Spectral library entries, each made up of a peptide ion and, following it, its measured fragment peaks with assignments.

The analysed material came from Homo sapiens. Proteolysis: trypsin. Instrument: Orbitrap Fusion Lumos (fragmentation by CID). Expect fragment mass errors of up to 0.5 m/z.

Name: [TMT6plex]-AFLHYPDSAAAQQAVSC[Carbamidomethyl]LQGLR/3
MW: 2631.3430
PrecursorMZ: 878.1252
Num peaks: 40
345.09 16 y3+
473.16 19 y4+
537.30 16 b7++
586.30 14 y5+
607.48 29
616.30 16 b9++
651.85 56 b10++
687.41 52 b11++
698.22 18 b4+
746.26 27 y6+
751.39 46 b12++
752.20 15
815.45 100 b13++
816.29 26
829.07 20
833.29 79 y7+
834.29 28 y7+ isotope
842.49 17
850.66 69
851.28 72 b14++
856.77 33
861.32 42 b5+
862.32 17 b5+ isotope
900.40 75 b15++
901.39 22
932.34 51 y8+
933.29 17 y8+ isotope
934.86 19 b16-H2O++
943.99 29 b16++
1003.35 47 y9+
1004.33 26 y9+ isotope
1080.47 17 b18++
1131.42 31 y10+
1132.34 17 y10+ isotope
1144.54 75 b19++
1145.28 19
1229.64 49 b21++
1230.49 19
1259.44 16 y11+
1330.50 19 y12+
Estimated probability: 99%